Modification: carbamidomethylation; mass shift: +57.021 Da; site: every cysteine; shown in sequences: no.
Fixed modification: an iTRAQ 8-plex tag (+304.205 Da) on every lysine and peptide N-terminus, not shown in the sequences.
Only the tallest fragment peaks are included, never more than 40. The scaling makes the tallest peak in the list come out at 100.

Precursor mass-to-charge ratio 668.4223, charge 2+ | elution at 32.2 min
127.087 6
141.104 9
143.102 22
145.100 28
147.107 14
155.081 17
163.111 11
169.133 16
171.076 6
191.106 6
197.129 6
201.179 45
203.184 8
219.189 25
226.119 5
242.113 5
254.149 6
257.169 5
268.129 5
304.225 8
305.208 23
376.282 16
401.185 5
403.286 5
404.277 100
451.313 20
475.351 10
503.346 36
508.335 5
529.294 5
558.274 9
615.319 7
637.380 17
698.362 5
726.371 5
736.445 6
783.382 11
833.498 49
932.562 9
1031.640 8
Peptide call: VVPVGEK
Match confidence: 0.95
Not ruled out: none in contention
Chemical formula: C47[13C]14H106N14[15N]2O16
Theoretical neutral mass: 1334.8383 Da
Cleavages seen: 5 of 6
Stretches of unproven order: G5-E6
Annotation:
127.087 6 ?
141.104 9 ?
143.102 22 ?
145.100 28 ?
147.107 14 ?
155.081 17 ?
163.111 11 ?
169.133 16 int. VP-CO
171.076 6 ?
191.106 6 ?
197.129 6 int. VP
201.179 45 ?
203.184 8 ?
219.189 25 ?
226.119 5 ?
242.113 5 ?
254.149 6 int. PVG
257.169 5 ?
268.129 5 ?
304.225 8 ?
305.208 23 ?
376.282 16 a1
401.185 5 ?
403.286 5 ?
404.277 100 b1
451.313 20 y1
475.351 10 a2
503.346 36 b2
508.335 5 ?
529.294 5 ?
558.274 9 ?
615.319 7 ?
637.380 17 y3
698.362 5 ?
726.371 5 ?
736.445 6 y4
783.382 11 ?
833.498 49 y5
932.562 9 y6
1031.640 8 ?

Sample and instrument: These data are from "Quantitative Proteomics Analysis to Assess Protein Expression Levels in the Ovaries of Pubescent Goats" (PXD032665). Derived from Capra hircus. Sample details: strain: Anhui white goat; material: ovary; itraq mix: prepubertal and pubertal ovaries. Protein digestion was performed with trypsin. Acquired on Q Exactive HF.